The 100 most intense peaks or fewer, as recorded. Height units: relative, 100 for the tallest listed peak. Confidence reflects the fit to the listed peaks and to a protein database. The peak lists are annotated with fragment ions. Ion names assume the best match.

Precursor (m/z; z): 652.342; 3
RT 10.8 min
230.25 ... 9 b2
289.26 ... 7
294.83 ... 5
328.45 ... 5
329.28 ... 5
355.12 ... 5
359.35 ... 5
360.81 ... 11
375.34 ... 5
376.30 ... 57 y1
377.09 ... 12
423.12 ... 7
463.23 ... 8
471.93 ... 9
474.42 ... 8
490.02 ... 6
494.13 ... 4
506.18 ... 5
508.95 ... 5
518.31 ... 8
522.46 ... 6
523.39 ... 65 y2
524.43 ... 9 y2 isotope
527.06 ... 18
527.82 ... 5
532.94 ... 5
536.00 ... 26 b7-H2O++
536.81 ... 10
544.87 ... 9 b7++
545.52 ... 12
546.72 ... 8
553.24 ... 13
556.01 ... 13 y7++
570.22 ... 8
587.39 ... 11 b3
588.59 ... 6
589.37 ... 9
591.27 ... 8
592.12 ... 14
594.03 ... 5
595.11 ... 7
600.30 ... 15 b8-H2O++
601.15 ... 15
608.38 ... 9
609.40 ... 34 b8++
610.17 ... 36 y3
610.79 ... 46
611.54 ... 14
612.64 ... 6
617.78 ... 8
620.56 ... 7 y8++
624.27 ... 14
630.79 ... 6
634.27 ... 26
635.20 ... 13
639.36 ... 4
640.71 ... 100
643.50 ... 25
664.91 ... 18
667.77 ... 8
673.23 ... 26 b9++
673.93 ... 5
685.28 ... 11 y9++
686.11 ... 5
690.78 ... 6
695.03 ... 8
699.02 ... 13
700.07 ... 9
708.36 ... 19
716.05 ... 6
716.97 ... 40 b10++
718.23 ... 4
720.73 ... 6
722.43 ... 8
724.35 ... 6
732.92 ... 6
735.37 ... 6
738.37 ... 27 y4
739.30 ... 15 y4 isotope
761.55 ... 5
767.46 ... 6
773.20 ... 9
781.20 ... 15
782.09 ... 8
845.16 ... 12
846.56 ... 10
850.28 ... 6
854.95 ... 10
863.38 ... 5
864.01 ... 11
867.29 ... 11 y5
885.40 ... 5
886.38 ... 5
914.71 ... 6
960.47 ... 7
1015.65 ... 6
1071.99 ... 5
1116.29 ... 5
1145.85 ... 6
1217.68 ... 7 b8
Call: TQK[+229.1629]EENEEQSFK[+229.1629]
Chance of being right: 99%
Competing matches: none close
Modified residues: a TMT 6/10/11-plex tag on K3 and a TMT 6/10/11-plex tag on K12 | Chemical formula: C78[13C]8H137N19[15N]2O30 | Monoisotopic mass: 1954.0049 Da | Share of listed intensity explained: 34% | Backbone bonds with an ion: 9 of 11 | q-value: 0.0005 | Measured neutral mass: 1954.004 Da | Residues whose order the peaks leave open: T1-Q2, N6-E7

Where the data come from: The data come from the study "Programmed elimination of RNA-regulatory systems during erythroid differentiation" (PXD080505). Species in the dataset: Homo sapiens and Mus musculus. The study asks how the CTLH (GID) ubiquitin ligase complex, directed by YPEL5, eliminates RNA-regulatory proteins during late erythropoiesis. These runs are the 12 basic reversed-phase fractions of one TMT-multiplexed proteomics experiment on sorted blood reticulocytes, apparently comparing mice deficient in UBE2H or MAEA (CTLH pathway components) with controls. Sample details: material: sorted blood reticulocytes; method: TMT multiplexed, SPS-MS3 with FAIMS; fraction: BPRP fraction 05. Peptides were produced with trypsin as the protease. Fragmented using CID. Fragment masses are of low resolution, good to about 0.5 m/z.